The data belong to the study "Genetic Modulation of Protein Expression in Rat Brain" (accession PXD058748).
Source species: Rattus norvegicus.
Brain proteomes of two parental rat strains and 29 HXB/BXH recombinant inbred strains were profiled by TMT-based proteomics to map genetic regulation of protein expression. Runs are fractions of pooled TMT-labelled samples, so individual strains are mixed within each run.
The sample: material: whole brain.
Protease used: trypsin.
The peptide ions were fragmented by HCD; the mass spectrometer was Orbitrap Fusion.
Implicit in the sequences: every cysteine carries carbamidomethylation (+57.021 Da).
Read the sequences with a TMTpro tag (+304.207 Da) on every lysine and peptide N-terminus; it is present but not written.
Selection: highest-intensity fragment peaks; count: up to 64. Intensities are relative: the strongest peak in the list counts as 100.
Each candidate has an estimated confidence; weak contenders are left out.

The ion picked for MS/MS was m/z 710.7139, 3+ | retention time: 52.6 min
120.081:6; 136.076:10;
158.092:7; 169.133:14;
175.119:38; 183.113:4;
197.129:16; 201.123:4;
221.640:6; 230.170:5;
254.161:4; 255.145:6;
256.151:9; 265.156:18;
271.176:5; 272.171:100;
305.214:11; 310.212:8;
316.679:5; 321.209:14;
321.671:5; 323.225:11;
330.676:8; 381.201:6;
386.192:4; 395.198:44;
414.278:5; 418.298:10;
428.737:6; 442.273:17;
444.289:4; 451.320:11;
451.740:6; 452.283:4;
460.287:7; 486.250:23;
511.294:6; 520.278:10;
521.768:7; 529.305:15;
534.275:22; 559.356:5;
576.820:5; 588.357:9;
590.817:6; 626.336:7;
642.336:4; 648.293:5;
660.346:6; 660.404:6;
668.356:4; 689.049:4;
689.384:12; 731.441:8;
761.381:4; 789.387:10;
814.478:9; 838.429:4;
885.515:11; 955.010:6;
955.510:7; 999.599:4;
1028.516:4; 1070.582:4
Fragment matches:
175.119	y1 +R
272.171	y2 +P
648.293	y6
761.381	y7 +I
1070.582	y10 +PVL
442.273	b1 +H
221.640	b1^2+
529.305	b2 +S
265.156	b2^2+
660.346	b3 +M
330.676	b3^2+
789.387	b4 +E
395.198	b4^2+
451.740	b5^2+ +I
158.092	y1-NH3
254.161	y2-H2O
255.145	y2-NH3
511.294	b2-H2O
256.151	b2-H2O^2+
642.336	b3-H2O
321.671	b3-H2O^2+
386.192	b4-H2O^2+
486.250	b6-H2O^2+
521.768	b7-H2O^2+
414.278	a1
169.133	int PV-CO
183.113	int IS-H2O
197.129	int PV
201.123	int IS
310.212	int PVL
305.214	tag ion
Possible peptides:
1. HSMEISAPVLISSSDPR - high
Precursor mass error: +4.1 ppm
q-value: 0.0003
Protein match: RING-type E3 ubiquitin transferase (Sh3rf3, M0R6D9)
Measured neutral mass: 2129.120 Da